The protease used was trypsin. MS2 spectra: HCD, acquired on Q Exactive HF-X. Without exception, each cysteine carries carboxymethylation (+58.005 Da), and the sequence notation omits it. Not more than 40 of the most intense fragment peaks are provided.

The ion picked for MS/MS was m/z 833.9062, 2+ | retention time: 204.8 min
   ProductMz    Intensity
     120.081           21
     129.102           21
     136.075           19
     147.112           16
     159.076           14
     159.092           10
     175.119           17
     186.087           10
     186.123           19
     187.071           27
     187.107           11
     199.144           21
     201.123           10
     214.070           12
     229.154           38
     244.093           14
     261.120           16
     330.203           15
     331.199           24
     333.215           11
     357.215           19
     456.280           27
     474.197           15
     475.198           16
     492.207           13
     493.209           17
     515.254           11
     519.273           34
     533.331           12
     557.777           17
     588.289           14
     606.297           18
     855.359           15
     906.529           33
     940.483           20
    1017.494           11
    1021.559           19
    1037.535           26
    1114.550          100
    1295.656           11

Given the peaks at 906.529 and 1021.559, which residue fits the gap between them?
gap=115.030; residue=aspartate (D); residue mass=115.027

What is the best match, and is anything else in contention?
DAGQCIDPYITVSVK [very high, 99%]

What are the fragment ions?
y2-NH3	229.154
y8	906.529
b2	187.071
y1-H2O	129.102
y9	1021.559
imm Y	136.075
y1	147.112
a2	159.076
b3	244.093
y5	533.331
y11	1295.656
y3	333.215

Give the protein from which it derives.
Axin interactor, dorsalization-associated protein (Aida, Q8C4Q6, Mus musculus), residues 179 to 193; the same sequence is also encoded elsewhere (other genes: 3).